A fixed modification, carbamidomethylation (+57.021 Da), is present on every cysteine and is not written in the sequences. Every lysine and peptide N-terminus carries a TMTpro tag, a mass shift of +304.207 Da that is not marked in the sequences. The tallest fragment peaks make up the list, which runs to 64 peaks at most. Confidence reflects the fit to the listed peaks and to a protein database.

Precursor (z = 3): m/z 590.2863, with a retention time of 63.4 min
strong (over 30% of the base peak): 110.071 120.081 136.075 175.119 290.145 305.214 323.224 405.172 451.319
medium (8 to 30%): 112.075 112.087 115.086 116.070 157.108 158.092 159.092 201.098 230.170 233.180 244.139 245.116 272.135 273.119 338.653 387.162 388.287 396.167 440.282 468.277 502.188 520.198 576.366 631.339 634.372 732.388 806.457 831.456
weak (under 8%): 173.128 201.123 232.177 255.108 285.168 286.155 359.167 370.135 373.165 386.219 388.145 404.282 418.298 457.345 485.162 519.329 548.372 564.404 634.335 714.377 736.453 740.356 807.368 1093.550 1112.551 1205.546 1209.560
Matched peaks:
175.119 → y1 +R
290.145 → y2 +N[+0.9840]
405.172 → y3 +N[+0.9840]
520.198 → y4 +D
338.653 → y5++ +R
396.167 → y6++ +D
468.277 → b1 +Y
631.339 → b2 +Y
732.388 → b3 +T
831.456 → b4 +V
1093.550 → b6 +FD
740.356 → b9++ +RDN[+0.9840]
157.108 → y1-H2O
158.092 → y1-NH3
272.135 → y2-H2O
273.119 → y2-NH3
388.145 → y3-NH3
502.188 → y4-H2O
387.162 → y6-H2O++
714.377 → b3-H2O
440.282 → a1
173.128 → TV-CO internal
201.123 → TV internal
112.087 → imm. R-NH3
120.081 → imm. F
136.075 → imm. Y
305.214 → whole tag
Candidate sequences:
1. YYTVFDRDN[+0.9840]N[+0.9840]R (0.99)
Modifications: deamidation on N9 and deamidation on N10
Molecular formula: C72[13C]7H114N18[15N]2O26
Monoisotopic mass: 1767.8389 Da
Mass error: -1.0 ppm
Backbone bonds with an ion: 10 of 10
Protein: Cathepsin D (CTSD, P07339)
Residues: 393-403

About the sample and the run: The specimen is from Homo sapiens. Protease used: trypsin. Spectra were acquired by HCD fragmentation; the instrument was Orbitrap Exploris 480.